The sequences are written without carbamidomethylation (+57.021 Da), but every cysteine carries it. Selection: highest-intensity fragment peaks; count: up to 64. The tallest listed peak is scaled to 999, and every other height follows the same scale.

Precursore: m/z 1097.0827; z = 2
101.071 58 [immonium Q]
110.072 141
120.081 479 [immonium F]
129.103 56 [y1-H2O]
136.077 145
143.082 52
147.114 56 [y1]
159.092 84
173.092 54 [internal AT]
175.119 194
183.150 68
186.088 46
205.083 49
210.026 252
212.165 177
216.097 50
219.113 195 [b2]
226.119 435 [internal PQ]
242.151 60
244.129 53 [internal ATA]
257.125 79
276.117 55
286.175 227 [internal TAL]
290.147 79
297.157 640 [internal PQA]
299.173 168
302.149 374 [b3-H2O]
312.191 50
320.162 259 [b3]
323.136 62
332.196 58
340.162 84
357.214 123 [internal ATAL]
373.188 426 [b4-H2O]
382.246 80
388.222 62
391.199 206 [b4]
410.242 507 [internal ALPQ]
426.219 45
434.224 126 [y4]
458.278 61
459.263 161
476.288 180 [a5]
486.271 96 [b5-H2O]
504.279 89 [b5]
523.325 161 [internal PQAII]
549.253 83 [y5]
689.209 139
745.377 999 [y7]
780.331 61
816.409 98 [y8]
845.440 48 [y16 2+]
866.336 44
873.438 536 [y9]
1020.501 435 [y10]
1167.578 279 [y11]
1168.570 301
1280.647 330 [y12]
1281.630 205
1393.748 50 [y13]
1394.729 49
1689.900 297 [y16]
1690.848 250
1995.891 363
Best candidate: FATALPQAIIFFGAPVDDTAK
Assignment confidence: 99%
Not ruled out: none found
Molecular formula: C104H157N23O29
Theoretical neutral mass: 2192.1518 Da
Intensity explained: 68%
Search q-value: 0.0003
Stretches of unproven order: F1-A2, P6-A8, P15-V16, D18-A20

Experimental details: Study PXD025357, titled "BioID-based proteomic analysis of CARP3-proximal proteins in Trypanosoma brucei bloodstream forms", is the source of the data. The sample under study is from Trypanosoma brucei. Sample details: material: cells; time: bloodstream form. Proteolytic enzyme: trypsin. Run on Q Exactive. Multiply charged fragments may be listed at their singly charged m/z, since the data were charge-deconvoluted.